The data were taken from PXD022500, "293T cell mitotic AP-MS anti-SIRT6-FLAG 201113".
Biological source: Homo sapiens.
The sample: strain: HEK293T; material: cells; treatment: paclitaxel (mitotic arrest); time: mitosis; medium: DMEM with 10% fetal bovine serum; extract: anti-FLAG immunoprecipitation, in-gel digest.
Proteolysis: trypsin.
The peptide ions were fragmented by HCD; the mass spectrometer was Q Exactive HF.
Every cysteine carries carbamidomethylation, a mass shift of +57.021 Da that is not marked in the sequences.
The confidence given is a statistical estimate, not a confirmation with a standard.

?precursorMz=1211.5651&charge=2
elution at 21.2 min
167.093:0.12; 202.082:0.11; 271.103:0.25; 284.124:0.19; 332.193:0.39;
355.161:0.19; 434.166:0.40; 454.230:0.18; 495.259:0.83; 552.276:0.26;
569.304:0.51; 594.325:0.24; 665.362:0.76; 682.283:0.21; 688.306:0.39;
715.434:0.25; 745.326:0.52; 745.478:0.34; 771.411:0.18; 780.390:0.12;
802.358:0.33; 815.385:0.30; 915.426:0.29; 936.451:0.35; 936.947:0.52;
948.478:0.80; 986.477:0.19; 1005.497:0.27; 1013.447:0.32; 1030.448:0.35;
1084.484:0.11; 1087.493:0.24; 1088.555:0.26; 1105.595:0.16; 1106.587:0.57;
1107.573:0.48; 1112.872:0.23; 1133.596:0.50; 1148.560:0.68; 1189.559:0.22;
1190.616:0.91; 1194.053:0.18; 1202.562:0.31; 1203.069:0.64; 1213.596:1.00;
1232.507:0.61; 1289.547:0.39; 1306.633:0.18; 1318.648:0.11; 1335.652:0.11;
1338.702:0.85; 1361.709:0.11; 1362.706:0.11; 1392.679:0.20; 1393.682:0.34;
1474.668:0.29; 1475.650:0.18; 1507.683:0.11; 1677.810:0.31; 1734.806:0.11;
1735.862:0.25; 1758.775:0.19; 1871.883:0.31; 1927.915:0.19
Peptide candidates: unknown